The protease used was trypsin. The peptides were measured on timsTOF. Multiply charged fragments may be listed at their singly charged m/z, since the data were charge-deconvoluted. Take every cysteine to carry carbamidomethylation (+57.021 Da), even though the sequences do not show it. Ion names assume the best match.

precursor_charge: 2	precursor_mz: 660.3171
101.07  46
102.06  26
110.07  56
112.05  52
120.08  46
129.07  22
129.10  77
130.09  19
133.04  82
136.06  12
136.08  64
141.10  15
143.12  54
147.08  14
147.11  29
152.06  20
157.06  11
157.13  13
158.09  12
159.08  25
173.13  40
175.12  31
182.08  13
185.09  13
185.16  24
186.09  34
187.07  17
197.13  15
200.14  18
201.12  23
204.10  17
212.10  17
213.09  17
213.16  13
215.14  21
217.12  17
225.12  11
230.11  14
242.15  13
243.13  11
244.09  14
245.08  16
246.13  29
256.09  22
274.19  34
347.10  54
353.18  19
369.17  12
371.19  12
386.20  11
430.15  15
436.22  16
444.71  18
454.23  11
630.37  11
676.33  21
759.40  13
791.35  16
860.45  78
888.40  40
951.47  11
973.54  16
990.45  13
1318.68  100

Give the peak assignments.
147.11 = y1+; 759.40 = y6+; 860.45 = y7+; 973.54 = y8+; 187.07 = b2+; 347.10 = b3+; 129.10 = y1-H2O+; 130.09 = y1-NH3+; 386.20 = y3-NH3+; 159.08 = a2+; 101.07 = imm(Q); 102.06 = imm(E); 133.04 = imm(C(cam))

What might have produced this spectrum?
DACITENLQQK
Posterior probability: 0.99